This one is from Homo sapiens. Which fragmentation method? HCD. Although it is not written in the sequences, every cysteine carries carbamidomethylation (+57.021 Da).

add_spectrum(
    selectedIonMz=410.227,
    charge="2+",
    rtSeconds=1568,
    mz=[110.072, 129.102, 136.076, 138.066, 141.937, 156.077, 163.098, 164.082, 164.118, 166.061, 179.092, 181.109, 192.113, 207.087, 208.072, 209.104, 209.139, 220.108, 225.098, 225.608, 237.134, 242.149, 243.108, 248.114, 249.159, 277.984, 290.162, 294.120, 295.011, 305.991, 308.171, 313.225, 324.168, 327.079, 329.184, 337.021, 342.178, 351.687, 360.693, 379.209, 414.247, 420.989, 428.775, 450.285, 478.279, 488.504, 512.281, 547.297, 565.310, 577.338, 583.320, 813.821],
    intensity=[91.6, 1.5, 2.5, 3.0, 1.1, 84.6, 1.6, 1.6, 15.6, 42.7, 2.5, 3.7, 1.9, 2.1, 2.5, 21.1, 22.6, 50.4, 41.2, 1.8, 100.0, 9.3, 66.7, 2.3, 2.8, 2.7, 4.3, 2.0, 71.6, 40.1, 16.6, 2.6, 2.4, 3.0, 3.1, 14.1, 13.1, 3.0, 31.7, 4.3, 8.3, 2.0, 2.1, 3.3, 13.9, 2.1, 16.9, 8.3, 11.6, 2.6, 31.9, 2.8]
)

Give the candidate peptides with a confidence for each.
VHAGLVSH
Match confidence: near certain
Could also be: -

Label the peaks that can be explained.
110.07 -> Imm-H | 138.07 -> y1-H2O | 156.08 -> y1 | 181.11 -> internal HA-CO | 209.10 -> internal HA | 209.14 -> a2 | 225.10 -> y2-H2O | 237.13 -> b2 | 242.15 -> internal AGL | 243.11 -> y2 | 290.16 -> b3-H2O | 308.17 -> b3 | 324.17 -> y3-H2O | 342.18 -> y3 | 351.69 -> y7-H2O++ | 360.69 -> y7++ | 379.21 -> internal HAGL | 450.29 -> a5 | 478.28 -> b5 | 512.28 -> y5 | 565.31 -> y6-H2O | 583.32 -> y6

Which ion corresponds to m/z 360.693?
The peak at m/z 360.693 is assigned to y7++, which represents the last 7 residues (HAGLVSH), charge 2+.

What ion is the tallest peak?
The annotation at m/z 237.134 is b2, which stands for the first 2 residues (VH), charge 1+.

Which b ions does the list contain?
b2, b3 and b5.

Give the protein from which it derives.
Transmembrane protease serine 5 (TMPRSS5, Q9H3S3), residues 273 to 280.